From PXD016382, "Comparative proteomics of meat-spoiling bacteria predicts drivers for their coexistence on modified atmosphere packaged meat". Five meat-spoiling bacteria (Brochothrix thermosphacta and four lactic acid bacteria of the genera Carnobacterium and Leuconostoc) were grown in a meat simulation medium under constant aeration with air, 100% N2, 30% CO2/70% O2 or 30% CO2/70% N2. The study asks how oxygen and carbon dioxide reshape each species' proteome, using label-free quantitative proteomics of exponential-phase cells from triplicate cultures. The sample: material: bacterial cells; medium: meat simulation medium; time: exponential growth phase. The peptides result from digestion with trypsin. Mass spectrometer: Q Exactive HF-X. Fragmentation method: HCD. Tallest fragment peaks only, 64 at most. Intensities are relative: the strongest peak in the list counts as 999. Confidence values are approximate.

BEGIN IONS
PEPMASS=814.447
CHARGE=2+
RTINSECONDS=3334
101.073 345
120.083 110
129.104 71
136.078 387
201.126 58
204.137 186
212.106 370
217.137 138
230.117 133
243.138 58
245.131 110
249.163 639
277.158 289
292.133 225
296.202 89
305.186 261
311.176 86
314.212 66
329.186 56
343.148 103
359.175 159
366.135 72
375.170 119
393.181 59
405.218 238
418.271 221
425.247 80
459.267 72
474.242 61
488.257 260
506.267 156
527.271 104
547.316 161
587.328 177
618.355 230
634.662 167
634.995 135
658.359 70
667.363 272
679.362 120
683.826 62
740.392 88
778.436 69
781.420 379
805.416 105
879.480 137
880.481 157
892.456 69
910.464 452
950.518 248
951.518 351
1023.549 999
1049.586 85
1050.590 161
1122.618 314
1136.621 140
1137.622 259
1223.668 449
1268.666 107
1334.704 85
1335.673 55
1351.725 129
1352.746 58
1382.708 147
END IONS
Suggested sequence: LYQTVLEYAELTGK 99%
Intensity explained: 68%
Cleavages seen: 11 of 13
Protein: 23S rRNA (Uracil(1939)-C(5))-methyltransferase RlmD (rlmD, A0AAW9JQC8)
Taxon: Carnobacterium maltaromaticum
Order not fixed by the main ion series: L1-Y2, G13-K14
Fragment assignments:
immonium Q: 101.073
y1-H2O: 129.104
immonium Y: 136.078
int(TV): 201.126
y2: 204.137
int(QT-H2O): 212.106
int(QT): 230.117
int(LE): 243.138
a2: 249.163
b2: 277.158
int(YQ): 292.133
int(TVL-H2O): 296.202
y3: 305.186
int(QTV-H2O): 311.176
int(TVL): 314.212
int(QTV): 329.186
int(YQT-H2O): 375.170
int(YQT): 393.181
b3: 405.218
y4: 418.271
b4-H2O: 488.257
b4: 506.267
y5: 547.316
b5-H2O: 587.328
y6: 618.355
y12-H2O 2+: 667.363
y7: 781.420
y8-H2O: 892.456
y8: 910.464
y9: 1023.549
y10: 1122.618
y11: 1223.668
y12-NH3: 1334.704
y12: 1351.725
Probable co-eluting peptide: FPNMSVATVYNNLR, charge 2, m/z 813.42; its peaks: b2 245.131, b3 359.175, y5 679.362, y6 778.436, y7 879.480, y8 950.518, y9 1049.586, y10 1136.621